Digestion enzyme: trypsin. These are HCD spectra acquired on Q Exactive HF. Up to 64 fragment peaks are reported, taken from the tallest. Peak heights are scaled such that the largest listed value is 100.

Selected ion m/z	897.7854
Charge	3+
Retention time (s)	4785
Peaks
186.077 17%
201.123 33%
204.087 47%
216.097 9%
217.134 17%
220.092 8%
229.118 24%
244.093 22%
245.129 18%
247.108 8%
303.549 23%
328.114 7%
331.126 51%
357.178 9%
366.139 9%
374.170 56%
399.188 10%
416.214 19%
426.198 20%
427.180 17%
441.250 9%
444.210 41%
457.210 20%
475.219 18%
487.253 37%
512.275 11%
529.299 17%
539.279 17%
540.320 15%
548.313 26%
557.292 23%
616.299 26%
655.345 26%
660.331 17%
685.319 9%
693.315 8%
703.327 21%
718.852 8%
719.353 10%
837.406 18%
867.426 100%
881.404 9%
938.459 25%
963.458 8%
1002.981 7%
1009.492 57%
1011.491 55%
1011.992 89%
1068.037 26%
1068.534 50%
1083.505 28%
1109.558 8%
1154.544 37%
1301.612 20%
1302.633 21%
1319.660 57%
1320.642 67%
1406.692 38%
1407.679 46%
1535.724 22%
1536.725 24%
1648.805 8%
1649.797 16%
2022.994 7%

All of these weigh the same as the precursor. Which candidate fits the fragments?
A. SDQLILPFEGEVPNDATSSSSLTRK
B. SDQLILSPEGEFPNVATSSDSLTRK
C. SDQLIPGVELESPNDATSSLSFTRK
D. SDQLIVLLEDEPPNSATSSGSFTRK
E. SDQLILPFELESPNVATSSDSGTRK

It is E, SDQLILPFELESPNVATSSDSGTRK. Match counts for b and y ions: 6 for A, 5 for B, 4 for C, 5 for D and 14 for E.

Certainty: very strong
Ion assignments: 1011.992 (y19^2 iso1), 1009.492 (y10), 1319.660 (y13), 374.170 (int(PFE)), 1011.491 (y19^2), 331.126 (b3), 1068.534 (y20^2 iso1), 444.210 (b4), 1406.692 (y14), 487.253 (int(LPFE)), 548.313 (y5), 616.299 (int(PFELE)), 1068.037 (y20^2), 938.459 (y9), 1536.725 (y15 iso1), 557.292 (b5), 1535.724 (y15), 703.327 (int(PFELES)), 1302.633 (y13-NH3), 426.198 (b4-H2O), 416.214 (a4), 837.406 (y8), 539.279 (b5-H2O), 660.331 (y13^2), 529.299 (a5), 427.180 (b4-NH3), 357.178 (int(DQL)), 1648.805 (y16), 1002.981 (y19-NH3^2)